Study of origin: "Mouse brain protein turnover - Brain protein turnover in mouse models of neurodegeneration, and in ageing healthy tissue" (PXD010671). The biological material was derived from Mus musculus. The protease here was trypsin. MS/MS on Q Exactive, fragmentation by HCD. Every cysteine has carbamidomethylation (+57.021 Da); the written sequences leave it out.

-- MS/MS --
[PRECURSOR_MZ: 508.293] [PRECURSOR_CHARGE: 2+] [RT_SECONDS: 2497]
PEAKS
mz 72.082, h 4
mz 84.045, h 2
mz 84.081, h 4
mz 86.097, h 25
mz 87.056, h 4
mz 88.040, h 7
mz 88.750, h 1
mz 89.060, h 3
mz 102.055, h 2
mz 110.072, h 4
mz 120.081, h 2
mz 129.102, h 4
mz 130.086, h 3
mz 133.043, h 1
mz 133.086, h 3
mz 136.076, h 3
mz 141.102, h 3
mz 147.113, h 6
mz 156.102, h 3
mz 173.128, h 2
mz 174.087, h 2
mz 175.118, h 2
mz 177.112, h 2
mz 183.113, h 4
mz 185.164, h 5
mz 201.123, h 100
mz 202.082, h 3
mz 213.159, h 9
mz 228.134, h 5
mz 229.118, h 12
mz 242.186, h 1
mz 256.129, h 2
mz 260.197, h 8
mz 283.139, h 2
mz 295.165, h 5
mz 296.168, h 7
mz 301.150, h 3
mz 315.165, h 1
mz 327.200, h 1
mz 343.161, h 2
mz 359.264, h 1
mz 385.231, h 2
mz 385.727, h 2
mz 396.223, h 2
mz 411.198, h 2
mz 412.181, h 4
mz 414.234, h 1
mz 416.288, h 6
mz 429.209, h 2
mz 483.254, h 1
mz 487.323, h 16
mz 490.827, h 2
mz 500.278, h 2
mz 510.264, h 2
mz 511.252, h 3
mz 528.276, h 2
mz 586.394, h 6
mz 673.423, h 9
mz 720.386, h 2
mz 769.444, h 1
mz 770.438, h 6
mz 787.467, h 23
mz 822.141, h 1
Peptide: DINSVAGVLK - 0.99
PTMs: none | Molecular formula: C44H78N12O15 | Bonds covered: 8 of 9 | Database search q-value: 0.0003 | Precursor neutral mass: 1014.571 Da | Residues the ladder does not order: D1-I2
Interpreted peaks: 72.082 = imm. V; 84.081 = imm. K-NH3; 86.097 = imm. L/I; 87.056 = imm. N; 88.040 = a1; 129.102 = y1-H2O; 130.086 = y1-NH3; 147.113 = y1; 174.087 = int. NS-CO; 185.164 = int. VL-CO; 201.123 = a2; 202.082 = int. NS; 213.159 = int. VL; 228.134 = int. IN; 229.118 = b2; 242.186 = y2-H2O; 260.197 = y2; 283.139 = int. NSV-H2O; 301.150 = int. NSV; 315.165 = a3; 327.200 = int. VAGV; 343.161 = b3; 359.264 = y3; 385.231 = y8-H2O²⁺; 385.727 = y8-NH3²⁺; 412.181 = b4-H2O; 414.234 = int. INSV; 416.288 = y4; 487.323 = y5; 511.252 = b5-H2O; 586.394 = y6; 673.423 = y7; 770.438 = y8-NH3; 787.467 = y8